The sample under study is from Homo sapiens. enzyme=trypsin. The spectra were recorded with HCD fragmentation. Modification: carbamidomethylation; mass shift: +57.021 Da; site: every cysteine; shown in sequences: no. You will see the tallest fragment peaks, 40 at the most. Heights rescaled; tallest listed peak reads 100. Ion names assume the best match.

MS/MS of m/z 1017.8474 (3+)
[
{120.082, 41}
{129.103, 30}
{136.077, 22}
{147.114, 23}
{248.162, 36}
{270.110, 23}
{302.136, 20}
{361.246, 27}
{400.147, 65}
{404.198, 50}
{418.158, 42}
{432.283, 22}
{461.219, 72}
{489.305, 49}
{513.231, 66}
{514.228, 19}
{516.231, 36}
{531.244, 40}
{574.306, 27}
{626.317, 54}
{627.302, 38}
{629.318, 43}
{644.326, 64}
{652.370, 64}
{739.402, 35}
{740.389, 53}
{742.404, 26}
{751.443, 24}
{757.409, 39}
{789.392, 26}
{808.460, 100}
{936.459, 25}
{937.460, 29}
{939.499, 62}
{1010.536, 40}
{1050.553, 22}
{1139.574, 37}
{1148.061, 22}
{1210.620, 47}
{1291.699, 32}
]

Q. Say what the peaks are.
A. y1 +K = 147.114; y2 +T = 248.162; y3 +L = 361.246; y4 +A = 432.283; y5 +G = 489.305; y6 +Y = 652.370; y7 +V = 751.443; y8 +G = 808.460; y9 +M = 939.499; y10 +A = 1010.536; y11 +Q[Deamidated] = 1139.574; y12 +A = 1210.620; y23++ = 1148.061; b4 = 418.158; b5 +I = 531.244; b6 +L = 644.326; b7 +L = 757.409; y1-H2O = 129.103; b4-H2O = 400.147; b5-H2O = 513.231; b6-H2O = 626.317; b6-NH3 = 627.302; b7-H2O = 739.402; b7-NH3 = 740.389; int PGD = 270.110; Imm-Y = 136.077

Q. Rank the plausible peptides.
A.
* DSNTILLPSNPGDVTSMVAQ[Deamidated]AMGVYGALTK (prob. 98%)

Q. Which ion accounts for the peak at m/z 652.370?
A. Ion: y6. m/z: 652.370. Corresponds to the last 6 residues (YGALTK), charge 1+.

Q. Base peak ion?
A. Ion y8 is the peak at m/z 808.460: the last 8 residues (GVYGALTK), charge 1+.